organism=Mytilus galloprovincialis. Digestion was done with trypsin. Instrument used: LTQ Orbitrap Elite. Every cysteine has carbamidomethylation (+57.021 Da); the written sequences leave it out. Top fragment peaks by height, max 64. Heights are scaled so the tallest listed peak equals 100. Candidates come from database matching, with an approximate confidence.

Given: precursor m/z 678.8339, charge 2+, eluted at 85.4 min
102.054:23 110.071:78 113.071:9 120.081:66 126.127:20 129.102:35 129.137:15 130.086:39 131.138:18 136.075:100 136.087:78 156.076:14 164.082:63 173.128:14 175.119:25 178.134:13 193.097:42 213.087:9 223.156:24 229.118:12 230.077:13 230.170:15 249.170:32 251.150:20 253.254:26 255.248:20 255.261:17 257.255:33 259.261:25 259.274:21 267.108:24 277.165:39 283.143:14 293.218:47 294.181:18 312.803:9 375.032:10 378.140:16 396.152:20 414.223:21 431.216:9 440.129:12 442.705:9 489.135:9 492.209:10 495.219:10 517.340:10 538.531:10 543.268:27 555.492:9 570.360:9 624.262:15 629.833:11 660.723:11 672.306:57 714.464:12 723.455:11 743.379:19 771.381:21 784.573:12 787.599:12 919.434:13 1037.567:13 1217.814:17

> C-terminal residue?
Lysine [K].

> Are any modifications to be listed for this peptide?
Yes, it bears an acetaldehyde adduct on the N-terminus.

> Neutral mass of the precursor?
Multiplying (m/z − 1.00728) by 2 gives a neutral mass of 1355.653 Da.

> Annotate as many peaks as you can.
y2 (294.181), b1 (164.082), b2 (277.165), b3 (414.223), b4 (543.268), b5 (672.306), b6 (771.381), y1-H2O (129.102), y1-NH3 (130.086), a1 (136.087), a2 (249.170), a6 (743.379), int(LH-CO) (223.156), int(EV) (229.118), int(LH) (251.150), int(HE) (267.108), int(HEE-H2O) (378.140), int(HEE) (396.152), int(HEEV) (495.219), immonium E (102.054), immonium H (110.071), immonium F (120.081), immonium Y (136.075)

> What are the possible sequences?
1. (+26.02)-HLHEEVEYFK - 85%